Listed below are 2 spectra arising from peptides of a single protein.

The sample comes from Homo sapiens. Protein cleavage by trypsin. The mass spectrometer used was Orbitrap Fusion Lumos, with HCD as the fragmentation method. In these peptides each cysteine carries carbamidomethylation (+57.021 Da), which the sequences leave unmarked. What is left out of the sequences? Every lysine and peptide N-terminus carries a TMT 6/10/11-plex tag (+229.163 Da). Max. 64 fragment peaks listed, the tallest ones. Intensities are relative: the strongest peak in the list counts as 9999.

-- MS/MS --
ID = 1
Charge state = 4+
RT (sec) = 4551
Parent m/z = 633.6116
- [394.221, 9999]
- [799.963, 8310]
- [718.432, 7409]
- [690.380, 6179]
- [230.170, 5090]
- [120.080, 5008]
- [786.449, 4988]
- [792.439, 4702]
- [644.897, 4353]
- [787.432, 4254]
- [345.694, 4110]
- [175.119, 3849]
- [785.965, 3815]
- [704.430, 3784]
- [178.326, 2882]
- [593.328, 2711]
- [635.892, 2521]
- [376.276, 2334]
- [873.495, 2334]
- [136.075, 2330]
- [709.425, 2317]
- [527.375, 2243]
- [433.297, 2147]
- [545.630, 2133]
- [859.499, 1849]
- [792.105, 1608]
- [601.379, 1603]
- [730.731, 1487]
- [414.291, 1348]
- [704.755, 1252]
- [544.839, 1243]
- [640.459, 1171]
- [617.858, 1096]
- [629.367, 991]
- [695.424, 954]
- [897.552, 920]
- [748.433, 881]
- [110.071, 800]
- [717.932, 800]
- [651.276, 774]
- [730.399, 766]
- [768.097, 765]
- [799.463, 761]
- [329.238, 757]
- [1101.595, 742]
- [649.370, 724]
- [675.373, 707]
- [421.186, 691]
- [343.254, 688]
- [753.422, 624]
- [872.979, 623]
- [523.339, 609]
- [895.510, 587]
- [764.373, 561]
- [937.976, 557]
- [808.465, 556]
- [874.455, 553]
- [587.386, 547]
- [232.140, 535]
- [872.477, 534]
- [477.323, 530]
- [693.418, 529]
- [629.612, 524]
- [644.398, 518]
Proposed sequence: LALLQEERDKLITEMDR 99%
Peak labels: 175.119: y1+, 230.170: cleaved tag, 343.254: b1+, 414.291: b2+, 421.186: y3+, 527.375: b3+, 545.630: y11+++, 617.858: y8++, 640.459: b4+, 649.370: b9++, 651.276: y5+, 675.373: y9++, 704.430: b14+++, 730.399: y16+++, 730.731: y16+++ isotope, 753.422: y10++, 786.449: b16+++, 897.552: b6+, 937.976: y13-NH3++

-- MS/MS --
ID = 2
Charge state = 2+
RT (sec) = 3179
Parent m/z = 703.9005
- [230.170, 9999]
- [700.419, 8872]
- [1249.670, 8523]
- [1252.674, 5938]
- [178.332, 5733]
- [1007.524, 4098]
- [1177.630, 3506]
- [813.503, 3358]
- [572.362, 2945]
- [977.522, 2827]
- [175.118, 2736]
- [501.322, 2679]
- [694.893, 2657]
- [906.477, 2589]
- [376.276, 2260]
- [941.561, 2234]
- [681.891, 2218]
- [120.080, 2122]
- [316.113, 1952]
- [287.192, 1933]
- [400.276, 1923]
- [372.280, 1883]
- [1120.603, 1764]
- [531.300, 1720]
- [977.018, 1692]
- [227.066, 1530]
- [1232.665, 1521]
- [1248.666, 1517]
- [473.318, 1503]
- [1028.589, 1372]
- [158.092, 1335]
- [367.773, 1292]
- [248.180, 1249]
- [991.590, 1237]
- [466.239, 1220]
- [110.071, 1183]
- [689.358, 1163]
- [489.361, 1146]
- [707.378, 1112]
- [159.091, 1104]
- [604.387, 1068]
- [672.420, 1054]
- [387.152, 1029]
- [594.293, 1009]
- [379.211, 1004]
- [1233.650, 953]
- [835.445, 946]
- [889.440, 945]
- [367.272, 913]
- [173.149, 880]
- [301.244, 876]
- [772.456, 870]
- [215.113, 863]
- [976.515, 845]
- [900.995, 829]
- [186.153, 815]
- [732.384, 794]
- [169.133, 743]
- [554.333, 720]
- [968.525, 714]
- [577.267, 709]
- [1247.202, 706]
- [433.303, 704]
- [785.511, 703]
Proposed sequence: GLTAQIQSFGR 99%
Peak labels: 120.080: imm(F), 158.092: y1-NH3+, 175.118: y1+, 215.113: y2-NH3+, 230.170: cleaved tag, 287.192: b1+, 372.280: a2+, 379.211: y3+, 400.276: b2+, 466.239: y4+, 501.322: b3+, 572.362: b4+, 577.267: y5-NH3+, 594.293: y5+, 672.420: a5+, 694.893: precursor-H2O++, 700.419: b5+, 707.378: y6+, 785.511: a6+, 813.503: b6+, 835.445: y7+, 889.440: y8-NH3+, 906.477: y8+, 941.561: b7+, 1007.524: y9+, 1028.589: b8+, 1120.603: y10+, 1232.665: b10+

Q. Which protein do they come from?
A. Golgin subfamily B member 1 (GOLGB1, Q14789).